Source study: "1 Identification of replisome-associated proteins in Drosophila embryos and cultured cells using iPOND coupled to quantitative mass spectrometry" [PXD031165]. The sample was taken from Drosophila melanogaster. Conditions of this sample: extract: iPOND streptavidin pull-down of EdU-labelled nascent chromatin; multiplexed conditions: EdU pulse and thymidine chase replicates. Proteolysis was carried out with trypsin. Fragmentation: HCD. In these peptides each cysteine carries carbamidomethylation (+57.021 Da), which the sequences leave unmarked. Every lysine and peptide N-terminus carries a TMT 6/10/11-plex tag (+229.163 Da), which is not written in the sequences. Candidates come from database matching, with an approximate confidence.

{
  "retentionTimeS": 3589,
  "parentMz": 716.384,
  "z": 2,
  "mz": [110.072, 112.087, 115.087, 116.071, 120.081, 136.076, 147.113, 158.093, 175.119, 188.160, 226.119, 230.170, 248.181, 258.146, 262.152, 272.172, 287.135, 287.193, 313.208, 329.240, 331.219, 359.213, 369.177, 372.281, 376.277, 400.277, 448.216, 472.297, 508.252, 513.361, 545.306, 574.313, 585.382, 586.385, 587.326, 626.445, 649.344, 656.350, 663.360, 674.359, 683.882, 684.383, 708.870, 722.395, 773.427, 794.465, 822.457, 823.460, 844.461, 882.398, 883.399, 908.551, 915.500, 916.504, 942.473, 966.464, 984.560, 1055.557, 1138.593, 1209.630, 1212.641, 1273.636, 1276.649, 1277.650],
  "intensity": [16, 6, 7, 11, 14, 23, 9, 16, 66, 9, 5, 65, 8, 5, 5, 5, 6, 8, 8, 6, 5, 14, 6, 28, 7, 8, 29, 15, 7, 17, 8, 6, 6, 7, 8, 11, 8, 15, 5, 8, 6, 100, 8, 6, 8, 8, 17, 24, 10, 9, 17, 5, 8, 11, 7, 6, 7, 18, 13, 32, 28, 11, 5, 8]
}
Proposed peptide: GLLINEDGSER
Reliability: 0.99
Formula: C57[13C]4H103N16[15N]O22
Calculated mass: 1430.7568 Da
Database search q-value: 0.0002
Protein's organism: Drosophila melanogaster
Neutral mass: 1430.753 Da
Order not shown by the fragments: N5-D7, G8-E10
Annotation: 175.119 y1; 448.216 y4; 287.193 b1; 400.277 b2; 513.361 b3; 626.445 b4; 984.560 b7; 158.093 y1-NH3; 287.135 y2-NH3; 372.281 a2; 112.087 immonium R-NH3; 230.170 intact tag